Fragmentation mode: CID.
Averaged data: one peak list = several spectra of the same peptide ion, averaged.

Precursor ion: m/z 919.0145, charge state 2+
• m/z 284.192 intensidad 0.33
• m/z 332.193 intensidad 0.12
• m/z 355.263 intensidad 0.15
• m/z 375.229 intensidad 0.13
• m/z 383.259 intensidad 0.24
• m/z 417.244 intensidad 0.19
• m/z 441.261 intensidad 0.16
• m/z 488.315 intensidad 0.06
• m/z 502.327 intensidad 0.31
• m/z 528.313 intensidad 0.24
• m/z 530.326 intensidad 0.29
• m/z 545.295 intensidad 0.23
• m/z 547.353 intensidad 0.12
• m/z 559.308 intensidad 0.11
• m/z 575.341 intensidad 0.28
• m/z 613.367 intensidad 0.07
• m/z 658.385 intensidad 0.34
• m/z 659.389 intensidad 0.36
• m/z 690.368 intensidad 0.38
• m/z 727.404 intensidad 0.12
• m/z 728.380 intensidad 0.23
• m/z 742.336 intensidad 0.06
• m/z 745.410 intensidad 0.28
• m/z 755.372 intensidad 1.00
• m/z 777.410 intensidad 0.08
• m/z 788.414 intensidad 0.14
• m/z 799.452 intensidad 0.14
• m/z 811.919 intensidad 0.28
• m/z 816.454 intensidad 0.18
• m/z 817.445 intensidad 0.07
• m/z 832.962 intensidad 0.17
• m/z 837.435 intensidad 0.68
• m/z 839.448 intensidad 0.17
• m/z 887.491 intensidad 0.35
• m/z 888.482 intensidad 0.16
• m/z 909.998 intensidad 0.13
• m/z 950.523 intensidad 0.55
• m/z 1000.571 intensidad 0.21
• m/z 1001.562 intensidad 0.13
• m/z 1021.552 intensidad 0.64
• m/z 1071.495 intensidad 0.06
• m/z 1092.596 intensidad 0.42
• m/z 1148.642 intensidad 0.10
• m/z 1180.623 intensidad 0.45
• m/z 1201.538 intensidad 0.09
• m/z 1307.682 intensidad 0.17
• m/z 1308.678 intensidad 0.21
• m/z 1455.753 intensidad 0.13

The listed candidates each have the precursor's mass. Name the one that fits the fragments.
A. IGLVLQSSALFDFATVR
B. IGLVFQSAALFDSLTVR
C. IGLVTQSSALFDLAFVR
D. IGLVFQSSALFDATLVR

Option B, IGLVFQSAALFDSLTVR.

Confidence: 0.99
Interpreted peaks: 284.192 [b3], 332.193 [internal ALF], 355.263 [a4], 375.229 [y3], 383.259 [b4], 417.244 [internal GLVF], 488.315 [y4], 502.327 [a5], 530.326 [b5], 575.341 [y5], 658.385 [b6], 690.368 [y6], 727.404 [b7-H2O], 728.380 [b7-NH3], 745.410 [b7], 777.410 [y14++], 816.454 [b8], 817.445 [b8 isotope], 837.435 [y7], 887.491 [b9], 888.482 [b9 isotope], 909.998 [precursor-H2O++], 950.523 [y8], 1000.571 [b10], 1001.562 [b10 isotope], 1021.552 [y9], 1092.596 [y10], 1307.682 [y12], 1308.678 [y12 isotope]